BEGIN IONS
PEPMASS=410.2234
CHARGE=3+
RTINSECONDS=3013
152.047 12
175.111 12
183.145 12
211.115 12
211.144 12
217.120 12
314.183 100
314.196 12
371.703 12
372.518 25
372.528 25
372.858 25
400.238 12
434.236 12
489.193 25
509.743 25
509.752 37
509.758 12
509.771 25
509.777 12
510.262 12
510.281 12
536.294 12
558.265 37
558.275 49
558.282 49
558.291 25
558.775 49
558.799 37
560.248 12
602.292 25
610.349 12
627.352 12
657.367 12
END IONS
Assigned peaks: y5++ = 314.183, y9++ = 558.282, y9+++ = 372.528, b5 = 602.292, b2 = 211.144, y6++ = 371.703, y3 = 400.238, y8++ = 509.758, y8++ isotope = 510.262, y5-NH3 = 610.349
Likeliest peptide: LPFEDARPQR
Probability correct: 99%
Modifications: none | Theoretical neutral mass: 1227.6360 Da | Matched intensity: 34% | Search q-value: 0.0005 | From protein: Large ribosomal subunit protein bL28c (CHLRE_06g265800v5, A8HWS8) | Residues: 110-119 | Species: Chlamydomonas reinhardtii | Order taken from the database: F3-E4, A6-R7, P8-R10

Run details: The sample analysed here came from Chlamydomonas reinhardtii. For digestion, trypsin was used. Spectrometer: TripleTOF 5600.